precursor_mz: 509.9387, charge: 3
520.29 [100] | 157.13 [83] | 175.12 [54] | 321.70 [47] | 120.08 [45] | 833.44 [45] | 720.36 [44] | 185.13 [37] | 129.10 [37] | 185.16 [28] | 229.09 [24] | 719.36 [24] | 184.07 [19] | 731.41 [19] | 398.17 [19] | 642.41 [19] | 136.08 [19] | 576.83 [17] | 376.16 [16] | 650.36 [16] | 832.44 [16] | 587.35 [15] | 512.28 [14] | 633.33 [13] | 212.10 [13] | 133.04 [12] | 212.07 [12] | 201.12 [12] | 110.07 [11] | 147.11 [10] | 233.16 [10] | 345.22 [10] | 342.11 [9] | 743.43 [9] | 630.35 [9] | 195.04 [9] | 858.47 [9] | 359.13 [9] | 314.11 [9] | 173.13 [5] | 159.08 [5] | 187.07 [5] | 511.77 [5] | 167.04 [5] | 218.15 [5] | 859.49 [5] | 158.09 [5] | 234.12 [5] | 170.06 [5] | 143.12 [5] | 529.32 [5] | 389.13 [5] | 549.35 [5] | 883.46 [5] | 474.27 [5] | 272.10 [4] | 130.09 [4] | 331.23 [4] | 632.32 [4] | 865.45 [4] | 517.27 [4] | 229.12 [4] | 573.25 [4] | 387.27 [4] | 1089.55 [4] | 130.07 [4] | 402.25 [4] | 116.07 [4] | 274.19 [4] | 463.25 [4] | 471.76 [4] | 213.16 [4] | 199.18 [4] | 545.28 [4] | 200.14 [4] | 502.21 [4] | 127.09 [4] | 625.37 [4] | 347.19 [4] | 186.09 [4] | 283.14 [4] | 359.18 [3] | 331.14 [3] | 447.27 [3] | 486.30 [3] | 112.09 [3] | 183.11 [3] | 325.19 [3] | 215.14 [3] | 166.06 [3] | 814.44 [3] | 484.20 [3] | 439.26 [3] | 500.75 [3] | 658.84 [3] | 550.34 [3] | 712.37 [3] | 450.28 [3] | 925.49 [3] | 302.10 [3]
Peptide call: NNFLPNADLPTRR
Conf.: secure, 99%
Molecular formula: C66H106N22O20 | Calculated mass: 1526.7954 Da | Error: -0.7 ppm | Explained intensity: 37% | Bond coverage: 7 of 12 | Measured neutral mass: 1526.794 Da | Residues whose order the peaks leave open: N6-D8, P10-R12
Fragment matches: 520.29 [y9++] | 175.12 [y1] | 321.70 [y5++] | 120.08 [imm F] | 229.09 [b2] | 398.17 [PNAD internal] | 642.41 [y5] | 576.83 [y10++] | 376.16 [b3] | 650.36 [y11++] | 512.28 [y4-NH3] | 212.07 [b2-NH3] | 359.13 [b3-NH3] | 511.77 [y9-NH3++] | 158.09 [y1-NH3] | 529.32 [y4] | 463.25 [y8-NH3++] | 471.76 [y8++] | 625.37 [y5-NH3] | 283.14 [PNA internal] | 112.09 [imm R-NH3] | 325.19 [LPN internal] | 925.49 [y8-NH3]
Likely interfering peptide: AIISADDLAK [z=2] - 147.11 [y1] | 185.13 [b2] | 218.15 [y2] | 331.23 [y3] | 632.32 [y6] | 719.36 [y7] | 832.44 [y8]

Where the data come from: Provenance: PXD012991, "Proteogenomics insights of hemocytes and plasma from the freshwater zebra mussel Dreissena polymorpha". Organism of origin: Dreissena polymorpha. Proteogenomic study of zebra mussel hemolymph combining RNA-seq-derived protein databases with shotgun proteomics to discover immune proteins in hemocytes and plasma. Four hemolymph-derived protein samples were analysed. Cleaved with trypsin. Measurements were performed with Q Exactive as the instrument.